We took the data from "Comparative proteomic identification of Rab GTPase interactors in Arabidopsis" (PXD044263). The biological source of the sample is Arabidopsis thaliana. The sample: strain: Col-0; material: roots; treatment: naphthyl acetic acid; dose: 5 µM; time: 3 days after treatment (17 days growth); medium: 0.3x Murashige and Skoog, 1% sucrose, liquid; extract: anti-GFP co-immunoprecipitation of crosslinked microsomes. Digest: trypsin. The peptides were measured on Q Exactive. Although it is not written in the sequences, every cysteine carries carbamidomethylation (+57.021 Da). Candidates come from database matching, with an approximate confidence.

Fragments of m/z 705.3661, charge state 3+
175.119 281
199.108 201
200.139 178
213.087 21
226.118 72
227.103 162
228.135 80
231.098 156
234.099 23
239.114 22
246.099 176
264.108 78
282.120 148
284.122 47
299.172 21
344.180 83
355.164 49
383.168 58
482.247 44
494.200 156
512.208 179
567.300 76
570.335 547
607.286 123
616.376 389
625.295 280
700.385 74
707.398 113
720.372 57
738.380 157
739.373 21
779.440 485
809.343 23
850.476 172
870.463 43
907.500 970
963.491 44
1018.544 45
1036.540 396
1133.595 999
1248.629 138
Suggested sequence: GSHTELLKDPEGAYSQLIR
Match confidence: 0.99
Monoisotopic mass: 2113.0804 Da | Matched intensity: 80% | Bonds covered: 13 of 18 | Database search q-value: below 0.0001
What each peak is: 175.119 -> y1+ | 199.108 -> PE-CO internal | 213.087 -> DP internal | 227.103 -> PE internal | 231.098 -> TE internal | 239.114 -> HT internal | 264.108 -> b3-H2O+ | 282.120 -> b3+ | 284.122 -> PEG internal | 344.180 -> TEL internal | 383.168 -> b4+ | 482.247 -> b9-H2O++ | 494.200 -> b5-H2O+ | 512.208 -> b5+ | 567.300 -> y10++ | 607.286 -> b6-H2O+ | 616.376 -> y5+ | 625.295 -> b6+ | 720.372 -> b7-H2O+ | 738.380 -> b7+ | 779.440 -> y6+ | 850.476 -> y7+ | 907.500 -> y8+ | 963.491 -> b9-H2O+ | 1036.540 -> y9+ | 1133.595 -> y10+ | 1248.629 -> y11+